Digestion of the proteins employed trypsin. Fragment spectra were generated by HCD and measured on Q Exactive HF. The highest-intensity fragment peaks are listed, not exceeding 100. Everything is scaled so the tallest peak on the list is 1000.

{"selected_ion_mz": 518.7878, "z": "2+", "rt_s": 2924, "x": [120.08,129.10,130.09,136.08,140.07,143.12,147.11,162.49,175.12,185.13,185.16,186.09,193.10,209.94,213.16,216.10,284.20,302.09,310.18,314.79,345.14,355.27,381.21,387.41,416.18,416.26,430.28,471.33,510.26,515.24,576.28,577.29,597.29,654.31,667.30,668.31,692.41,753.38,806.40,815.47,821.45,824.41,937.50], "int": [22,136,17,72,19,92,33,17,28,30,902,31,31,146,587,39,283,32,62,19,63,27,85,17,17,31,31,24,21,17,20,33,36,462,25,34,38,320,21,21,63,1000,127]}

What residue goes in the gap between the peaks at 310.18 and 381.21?
The peaks are 71.03 apart, matching alanine (A) with residue mass 71.04.

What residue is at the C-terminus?
K, lysine.

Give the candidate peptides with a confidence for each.
VLAVGSEAYK (confidence 99%)

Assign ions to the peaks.
- 129.10: y1-H2O+
- 130.09: y1-NH3+
- 136.08: Y immonium
- 147.11: y1+
- 185.13: int(LA)
- 185.16: a2+
- 213.16: b2+
- 284.20: b3+
- 310.18: y2+
- 381.21: y3+
- 510.26: y4+
- 597.29: y5+
- 654.31: y6+
- 753.38: y7+
- 806.40: y8-H2O+
- 824.41: y8+
- 937.50: y9+
Likely co-fragmented peptide: SQEYVLAAR (2+), giving y1+ 175.12, b2+ 216.10, b3+ 345.14, y4+ 430.28, y6+ 692.41, y7+ 821.45